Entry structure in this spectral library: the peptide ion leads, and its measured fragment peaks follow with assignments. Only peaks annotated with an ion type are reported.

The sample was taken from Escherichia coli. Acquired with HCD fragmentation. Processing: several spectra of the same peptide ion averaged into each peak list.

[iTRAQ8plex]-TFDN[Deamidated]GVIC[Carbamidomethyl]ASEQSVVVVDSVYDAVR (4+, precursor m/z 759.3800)
101.072 / 305 Q immonium | 102.056 / 140 E immonium | 133.044 / 472 C(cam) immonium |
136.076 / 301 Y immonium | 159.114 / 61 SV-CO internal | 171.149 / 224 VV-CO internal |
175.120 / 541 y1 | 187.108 / 131 SV internal | 199.073 / 108 SE-H2O internal |
199.145 / 157 VV internal | 203.067 / 45 DS internal | 204.082 / 65 C[Carbamidomethyl]A-CO internal |
215.104 / 60 VD internal | 217.083 / 146 SE internal | 232.076 / 171 C[Carbamidomethyl]A internal |
240.098 / 121 EQ-H2O internal | 257.161 / 48 y2-NH3 | 258.111 / 44 EQ internal |
274.123 / 46 IC[Carbamidomethyl] internal | 274.190 / 45 y2 | 279.099 / 55 YD internal |
301.098 / 131 C[Carbamidomethyl]AS-H2O internal | 305.211 / 138 intact tag | 319.108 / 147 C[Carbamidomethyl]AS internal |
327.130 / 68 SEQ-H2O internal | 345.142 / 132 SEQ internal | 345.226 / 483 y3 |
350.137 / 48 YDA internal | 406.259 / 230 b1 | 416.178 / 55 ASEQ internal |
448.152 / 47 C[Carbamidomethyl]ASE internal | 460.249 / 252 y4 | 553.328 / 129 b2 |
623.317 / 596 y5 | 668.354 / 354 b3 | 722.390 / 216 y6 |
783.387 / 210 b4 | 809.421 / 438 y7 | 812.414 / 135 a5 |
840.402 / 793 b5 | 911.475 / 200 a6 | 921.459 / 59 b6-H2O |
924.443 / 688 y8 | 939.473 / 999 b6 | 1023.513 / 470 y9 |
1052.562 / 435 b7 | 1122.587 / 461 y10 | 1203.637 / 52 y11-H2O |
1212.584 / 61 b8 | 1221.655 / 340 y11 | 1320.691 / 50 y12 |
1407.718 / 65 y13
Conf.: confident

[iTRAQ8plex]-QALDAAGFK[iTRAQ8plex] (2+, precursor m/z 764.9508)
305.210 / 401 intact tag | 405.275 / 165 a1 | 433.270 / 999 b1 |
451.317 / 517 y1 | 476.314 / 124 a2 | 504.306 / 444 b2 |
589.394 / 73 a3 | 598.386 / 88 y2 | 617.390 / 242 b3 |
655.409 / 249 y3 | 715.393 / 45 b4-NH3 | 726.446 / 127 y4 |
732.419 / 499 b4 | 756.437 / 64 parent-NH3++ | 775.454 / 34 a5 |
797.483 / 236 y5 | 803.454 / 234 b5 | 874.495 / 185 b6 |
912.508 / 137 y6 | 931.515 / 200 b7 | 1025.595 / 92 y7 |
1050.589 / 57 a8 | 1078.585 / 127 b8 | 1096.623 / 204 y8
Conf.: confident

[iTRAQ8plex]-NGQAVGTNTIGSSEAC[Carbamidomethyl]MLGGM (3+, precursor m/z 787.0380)
101.072 / 128 Q immonium | 102.056 / 176 E immonium | 104.053 / 819 M immonium |
133.044 / 295 C(cam) immonium | 150.059 / 999 y1 | 207.081 / 437 y2 |
228.135 / 87 AVG internal | 264.104 / 216 y3 | 288.121 / 62 SEA internal |
305.210 / 192 intact tag | 363.118 / 41 AC[Carbamidomethyl]M internal | 374.170 / 130 GTNT internal |
377.187 / 118 y4 | 405.164 / 54 C[Carbamidomethyl]ML internal | 419.254 / 273 b1 |
476.277 / 127 b2 | 604.338 / 589 b3 | 647.383 / 141 a4 |
675.375 / 964 b4 | 746.453 / 88 a5 | 774.441 / 800 b5 |
831.466 / 257 b6 | 832.458 / 60 b6 13C | 914.494 / 123 b7-H2O |
932.511 / 228 b7 | 1046.554 / 185 b8 | 1129.588 / 176 b9-H2O |
1147.596 / 212 b9 | 1260.684 / 97 b10
Conf.: confident

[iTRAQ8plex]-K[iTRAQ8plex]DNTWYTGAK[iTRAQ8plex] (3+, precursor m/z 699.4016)
136.076 / 529 Y immonium | 159.092 / 449 W immonium | 305.211 / 477 intact tag |
369.258 / 281 b1++ | 426.772 / 999 b2++ | 451.317 / 765 y1 |
483.794 / 521 b3++ | 522.354 / 217 y2 | 525.315 / 219 b4-H2O++ |
534.320 / 522 b4++ | 579.377 / 526 y3 | 614.329 / 108 y8-NH3++ |
627.361 / 419 b5++ | 680.426 / 626 y4 | 693.404 / 148 parent-H2O+++ |
708.890 / 284 b6++ | 750.407 / 144 b7-H2O++ | 787.916 / 92 b8++ |
843.492 / 449 y5 | 852.548 / 146 b2 | 1029.551 / 97 y6 |
1030.537 / 94 y6 13C
Conf.: confident

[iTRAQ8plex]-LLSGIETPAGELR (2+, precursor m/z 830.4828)
102.056 / 53 E immonium | 141.103 / 130 PA-CO internal | 157.109 / 24 y1-H2O |
158.093 / 75 y1-NH3 | 169.098 / 46 PA internal | 171.114 / 17 GI internal |
175.120 / 378 y1 | 187.073 / 23 GE internal | 226.120 / 49 PAG internal |
271.178 / 66 y2-NH3 | 288.205 / 397 y2 | 300.158 / 18 GIE internal |
305.211 / 259 intact tag | 327.168 / 18 TPAG internal | 355.163 / 78 PAGE internal |
390.301 / 159 a1 | 418.297 / 999 b1 | 468.252 / 28 PAGEL internal |
474.273 / 29 y4 | 503.387 / 67 a2 | 531.381 / 274 b2 |
590.420 / 17 a3 | 600.408 / 49 b3-H2O | 618.416 / 96 b3 |
625.335 / 110 y6-NH3 | 642.362 / 170 y6 | 675.435 / 106 b4 |
726.384 / 23 y7-NH3 | 743.410 / 214 y7 | 760.526 / 34 a5 |
788.524 / 73 b5 | 821.480 / 38 parent-H2O++ | 872.452 / 131 y8 |
917.568 / 95 b6 | 985.538 / 45 y9 | 1018.619 / 73 b7 |
1042.560 / 215 y10 | 1129.594 / 445 y11 | 1224.662 / 29 y12-H2O |
1225.668 / 29 y12-H2O 13C | 1242.679 / 551 y12 | 1372.762 / 34 b11
Conf.: confident

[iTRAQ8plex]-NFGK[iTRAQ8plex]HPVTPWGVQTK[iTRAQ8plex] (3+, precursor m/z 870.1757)
110.072 / 445 H immonium | 305.212 / 356 intact tag | 334.183 / 52 HPV internal |
341.164 / 206 PWG internal | 419.255 / 440 b1 | 440.230 / 50 PWGV internal |
451.319 / 479 y1 | 528.330 / 90 b4++ | 552.365 / 318 y2 |
560.334 / 51 y7++ | 566.324 / 153 b2 | 596.859 / 999 b5++ |
623.344 / 81 b3 | 645.388 / 157 b6++ | 663.402 / 134 y3-NH3 |
680.421 / 316 y3 | 694.916 / 290 b7++ | 736.434 / 286 b8-H2O++ |
779.511 / 51 y4 | 836.521 / 255 y5 | 1022.599 / 118 y6 |
1055.644 / 167 b4 | 1119.656 / 495 y7 | 1120.644 / 227 y7 13C |
1164.715 / 85 a5 | 1192.705 / 269 b5 | 1193.690 / 195 b5 13C |
1220.694 / 169 y8 | 1221.713 / 80 y8 13C | 1416.837 / 113 y10
Conf.: confident